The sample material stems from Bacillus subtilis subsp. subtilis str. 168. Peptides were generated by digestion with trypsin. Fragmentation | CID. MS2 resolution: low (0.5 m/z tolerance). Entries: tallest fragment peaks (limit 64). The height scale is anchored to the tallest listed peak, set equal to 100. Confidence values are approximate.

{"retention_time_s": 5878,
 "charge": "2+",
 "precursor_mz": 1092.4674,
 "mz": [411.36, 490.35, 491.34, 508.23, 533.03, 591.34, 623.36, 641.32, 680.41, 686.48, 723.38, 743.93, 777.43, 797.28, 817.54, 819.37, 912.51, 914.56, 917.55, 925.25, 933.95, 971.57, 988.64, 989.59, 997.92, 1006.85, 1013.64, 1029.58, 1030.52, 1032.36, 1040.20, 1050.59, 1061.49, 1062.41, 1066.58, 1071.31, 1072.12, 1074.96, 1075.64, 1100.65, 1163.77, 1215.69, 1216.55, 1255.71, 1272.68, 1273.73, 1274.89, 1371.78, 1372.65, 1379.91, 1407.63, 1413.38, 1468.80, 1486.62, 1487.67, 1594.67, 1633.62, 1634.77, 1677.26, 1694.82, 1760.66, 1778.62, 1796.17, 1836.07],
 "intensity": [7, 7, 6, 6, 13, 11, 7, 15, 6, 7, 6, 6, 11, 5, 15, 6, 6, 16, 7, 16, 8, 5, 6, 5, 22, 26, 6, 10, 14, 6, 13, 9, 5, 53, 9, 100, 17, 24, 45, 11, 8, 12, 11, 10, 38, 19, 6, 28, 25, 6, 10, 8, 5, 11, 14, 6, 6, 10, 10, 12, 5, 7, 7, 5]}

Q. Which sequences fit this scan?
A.
#1 (carb)-EYQSFDVGDADHWTTQNK: 85%

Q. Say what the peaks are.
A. y4+ 490.35, y5+ +T 591.34, y6+ +W 777.43, y7+ +H 914.56, y8+ +D 1029.58, y9+ +A 1100.65, y10+ +D 1215.69, y11+ +G 1272.68, y12+ +V 1371.78, y12++ 686.48, y13+ +D 1486.62, y13++ 743.93, y14++ +F 817.54, y16++ +QS 925.25, y17++ +Y 1006.85, b7+ 912.51, b12+ 1407.63, b14+ +WT 1694.82, y11-NH3+ 1255.71, y13-H2O+ 1468.80, b5-H2O+ 680.41, b9-H2O+ 1066.58, y10+ isotope 1216.55, y11+ isotope 1273.73, y12+ isotope 1372.65

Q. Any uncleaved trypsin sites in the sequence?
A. Zero.

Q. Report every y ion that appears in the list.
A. y4, y5, y6, y7, y8, y9, y10, y11, y12, y13, y14, y16 and y17.

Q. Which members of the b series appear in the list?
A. b7, b12 and b14.

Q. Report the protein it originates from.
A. tRNA nuclease WapA (wapA, Q07833), residues 794 to 811.